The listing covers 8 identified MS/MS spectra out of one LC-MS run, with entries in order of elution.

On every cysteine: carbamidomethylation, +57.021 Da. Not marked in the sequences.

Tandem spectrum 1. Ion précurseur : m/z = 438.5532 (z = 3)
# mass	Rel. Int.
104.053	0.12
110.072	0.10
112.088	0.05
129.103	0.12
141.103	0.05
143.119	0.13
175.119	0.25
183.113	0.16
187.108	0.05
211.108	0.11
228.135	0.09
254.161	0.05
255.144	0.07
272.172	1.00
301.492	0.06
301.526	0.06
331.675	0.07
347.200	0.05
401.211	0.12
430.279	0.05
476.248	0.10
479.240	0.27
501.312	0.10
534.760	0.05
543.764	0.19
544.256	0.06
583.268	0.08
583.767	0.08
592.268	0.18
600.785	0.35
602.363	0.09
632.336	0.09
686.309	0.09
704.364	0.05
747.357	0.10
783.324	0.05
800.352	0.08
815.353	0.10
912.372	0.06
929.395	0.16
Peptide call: LNEGVERDEPR (0.99)
Precursor error: +0.5 ppm
Explained peaks: immonium R-NH3 (112.088), y1 (175.119), b2-NH3 (211.108), b2 (228.135), y2-H2O (254.161), y2-NH3 (255.144), y2 (272.172), y3 (401.211), y8^2+ (479.240), y9-H2O^2+ (534.760), y9^2+ (543.764), y10-NH3^2+ (592.268), y10^2+ (600.785)

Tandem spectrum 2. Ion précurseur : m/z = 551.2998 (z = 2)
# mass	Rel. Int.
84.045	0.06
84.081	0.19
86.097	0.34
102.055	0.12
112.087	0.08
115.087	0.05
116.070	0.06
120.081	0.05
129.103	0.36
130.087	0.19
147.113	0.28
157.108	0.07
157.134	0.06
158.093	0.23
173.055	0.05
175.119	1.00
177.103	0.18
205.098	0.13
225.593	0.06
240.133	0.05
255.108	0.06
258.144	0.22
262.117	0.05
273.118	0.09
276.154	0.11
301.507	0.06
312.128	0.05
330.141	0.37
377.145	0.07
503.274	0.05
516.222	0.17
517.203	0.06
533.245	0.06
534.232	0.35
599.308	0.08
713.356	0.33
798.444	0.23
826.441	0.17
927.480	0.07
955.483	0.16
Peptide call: REAIEGGIEK (0.90)
Precursor error: +2.2 ppm
Explained peaks: immonium E-H2O (84.045), immonium K-NH3 (84.081), immonium L/I (86.097), immonium E (102.055), immonium R-NH3 (112.087), y1-H2O (129.103), y1-NH3 (130.087), y1 (147.113), y2-H2O (258.144), y2 (276.154), y5 (503.274), b5 (599.308), b7 (713.356), y8-H2O (798.444), b8 (826.441), y9-H2O (927.480), b9 (955.483)

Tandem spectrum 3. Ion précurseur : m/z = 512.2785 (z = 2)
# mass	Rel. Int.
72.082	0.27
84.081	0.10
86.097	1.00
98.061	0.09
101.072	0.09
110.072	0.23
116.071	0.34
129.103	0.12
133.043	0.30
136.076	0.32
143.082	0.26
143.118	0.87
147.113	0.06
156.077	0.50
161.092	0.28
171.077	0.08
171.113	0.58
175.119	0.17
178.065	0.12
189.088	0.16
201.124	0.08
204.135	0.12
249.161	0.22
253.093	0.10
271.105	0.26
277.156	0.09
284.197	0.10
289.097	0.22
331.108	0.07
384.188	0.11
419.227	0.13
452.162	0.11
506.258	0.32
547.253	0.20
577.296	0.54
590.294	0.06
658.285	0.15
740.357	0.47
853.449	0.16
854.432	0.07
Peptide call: AVIYASGGTGK (0.99)
Precursor error: +2.7 ppm
Explained peaks: immonium V (72.082), immonium K-NH3 (84.081), immonium L/I (86.097), y1-H2O (129.103), immonium Y (136.076), a2 (143.118), y1 (147.113), b2 (171.113), y2 (204.135), internal IY-CO (249.161), internal IY (277.156), b3 (284.197), y5 (419.227), y6 (506.258), y7 (577.296), y8 (740.357), y9 (853.449)

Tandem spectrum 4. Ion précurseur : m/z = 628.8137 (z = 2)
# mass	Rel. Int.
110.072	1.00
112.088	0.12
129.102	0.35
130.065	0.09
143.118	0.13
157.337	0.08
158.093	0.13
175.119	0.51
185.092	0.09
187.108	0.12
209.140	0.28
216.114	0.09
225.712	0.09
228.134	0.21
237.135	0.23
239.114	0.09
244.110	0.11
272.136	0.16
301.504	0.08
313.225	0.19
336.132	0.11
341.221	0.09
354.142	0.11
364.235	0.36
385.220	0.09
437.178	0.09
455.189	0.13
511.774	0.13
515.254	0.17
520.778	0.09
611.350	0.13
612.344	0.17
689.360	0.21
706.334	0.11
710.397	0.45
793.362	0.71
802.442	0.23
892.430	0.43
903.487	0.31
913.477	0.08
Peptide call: SEHTLSEALNR (0.99)
Precursor error: -2.3 ppm
Explained peaks: immonium H (110.072), immonium R-NH3 (112.088), y1-NH3 (158.093), y1 (175.119), y2-NH3 (272.136), b3-H2O (336.132), b3 (354.142), y3-NH3 (385.220), b4-H2O (437.178), b4 (455.189), y9-H2O^2+ (511.774), y9^2+ (520.778), y6 (689.360), y7 (802.442), y8 (903.487)

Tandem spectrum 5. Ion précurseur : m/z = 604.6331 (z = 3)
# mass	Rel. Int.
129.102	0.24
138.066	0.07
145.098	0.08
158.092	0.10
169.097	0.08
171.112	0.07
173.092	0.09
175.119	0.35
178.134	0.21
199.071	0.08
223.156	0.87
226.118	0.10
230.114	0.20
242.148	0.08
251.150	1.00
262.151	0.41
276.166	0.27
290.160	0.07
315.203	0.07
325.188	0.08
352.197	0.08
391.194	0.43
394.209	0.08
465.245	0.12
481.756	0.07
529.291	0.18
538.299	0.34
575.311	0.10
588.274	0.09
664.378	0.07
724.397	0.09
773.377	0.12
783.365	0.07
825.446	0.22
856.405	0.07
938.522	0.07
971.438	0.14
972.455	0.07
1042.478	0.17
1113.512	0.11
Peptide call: APGAPAPVESGSSEAIDTR (0.90)
Precursor error: +4.3 ppm
Explained peaks: y1-NH3 (158.092), b2 (169.097), y1 (175.119), b3 (226.118), y2 (276.166), y3 (391.194), b5 (394.209), b6 (465.245), y5 (575.311), y7-H2O (773.377)

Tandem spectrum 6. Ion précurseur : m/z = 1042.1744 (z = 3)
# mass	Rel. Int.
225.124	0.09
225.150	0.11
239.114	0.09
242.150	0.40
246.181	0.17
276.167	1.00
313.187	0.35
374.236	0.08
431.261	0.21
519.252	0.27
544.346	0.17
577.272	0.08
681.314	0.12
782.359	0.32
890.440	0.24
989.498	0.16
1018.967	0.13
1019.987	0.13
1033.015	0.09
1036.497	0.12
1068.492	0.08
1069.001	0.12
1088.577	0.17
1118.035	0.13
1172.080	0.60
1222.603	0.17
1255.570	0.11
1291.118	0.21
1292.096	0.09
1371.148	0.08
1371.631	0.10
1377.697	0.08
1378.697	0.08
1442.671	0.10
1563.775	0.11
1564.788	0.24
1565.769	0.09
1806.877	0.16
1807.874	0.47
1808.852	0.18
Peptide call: LQAACHTPYFRPYTNTDVVGCELGGAVK (0.90)
Precursor error: +3.4 ppm
Explained peaks: b2-NH3 (225.124), internal HT (239.114), b2 (242.150), y2 (246.181), b3 (313.187), y4 (374.236), y5 (431.261), y6 (544.346), b6 (681.314), b7 (782.359), y9 (890.440), b17^2+ (1018.967), y19-H2O^2+ (1033.015), p-NH3^3+ (1036.497), b18^2+ (1068.492), b18^2+ M+1 (1069.001), y11 (1088.577), b19^2+ (1118.035), y21^2+ (1172.080), y22^2+ (1222.603), y23^2+ (1291.118), y24^2+ (1371.148)

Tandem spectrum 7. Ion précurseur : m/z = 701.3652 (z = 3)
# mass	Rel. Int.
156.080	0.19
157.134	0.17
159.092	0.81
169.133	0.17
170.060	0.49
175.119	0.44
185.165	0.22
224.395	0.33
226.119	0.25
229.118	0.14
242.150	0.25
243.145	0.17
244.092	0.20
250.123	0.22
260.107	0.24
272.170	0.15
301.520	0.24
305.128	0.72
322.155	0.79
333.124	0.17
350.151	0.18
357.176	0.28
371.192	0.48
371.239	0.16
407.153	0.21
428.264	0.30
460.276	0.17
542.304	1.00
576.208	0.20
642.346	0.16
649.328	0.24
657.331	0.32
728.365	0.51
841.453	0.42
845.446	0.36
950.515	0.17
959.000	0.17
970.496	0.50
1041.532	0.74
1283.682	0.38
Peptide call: WYQDLINKAELADNGPVR (0.99)
Precursor error: +6.9 ppm
Explained peaks: immonium W (159.092), y1 (175.119), internal DL (229.118), internal NK (243.145), internal QD (244.092), a2 (322.155), b2 (350.151), internal QDL (357.176), y3 (371.239), y4 (428.264), y5 (542.304), b4-NH3 (576.208), y12^2+ (642.346), y6 (657.331), y7 (728.365), y8 (841.453), y9 (970.496), y10 (1041.532), y12 (1283.682)

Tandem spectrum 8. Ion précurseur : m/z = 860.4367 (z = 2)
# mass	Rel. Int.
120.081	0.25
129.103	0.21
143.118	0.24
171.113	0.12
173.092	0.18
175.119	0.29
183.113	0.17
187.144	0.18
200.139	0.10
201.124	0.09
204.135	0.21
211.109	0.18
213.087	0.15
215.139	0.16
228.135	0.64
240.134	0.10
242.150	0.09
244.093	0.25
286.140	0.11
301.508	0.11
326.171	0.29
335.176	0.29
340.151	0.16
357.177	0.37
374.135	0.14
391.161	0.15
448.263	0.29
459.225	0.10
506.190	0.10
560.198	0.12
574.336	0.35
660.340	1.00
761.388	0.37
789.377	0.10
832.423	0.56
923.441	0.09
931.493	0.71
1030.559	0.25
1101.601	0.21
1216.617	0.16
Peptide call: LNEFDAVVATPDLMGK (0.99)
Precursor error: +2.3 ppm
Explained peaks: immonium F (120.081), y1-H2O (129.103), internal AV-CO (143.118), internal AV (171.113), internal AT (173.092), a2 (200.139), y2 (204.135), b2-NH3 (211.109), internal PD (213.087), b2 (228.135), internal NE (244.093), internal DAV (286.140), internal PDL (326.171), y3 (335.176), b3-NH3 (340.151), b3 (357.177), internal NEF (391.161), y4 (448.263), internal NEFD (506.190), y6 (660.340), y7 (761.388), b7 (789.377), y8 (832.423), y9 (931.493), y10 (1030.559), y11 (1101.601), y12 (1216.617)

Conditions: In terms of species, the sample is from Streptomyces peucetius subsp. caesius. Protein digestion was performed with trypsin. Recorded with HCD fragmentation (instrument: Q Exactive HF).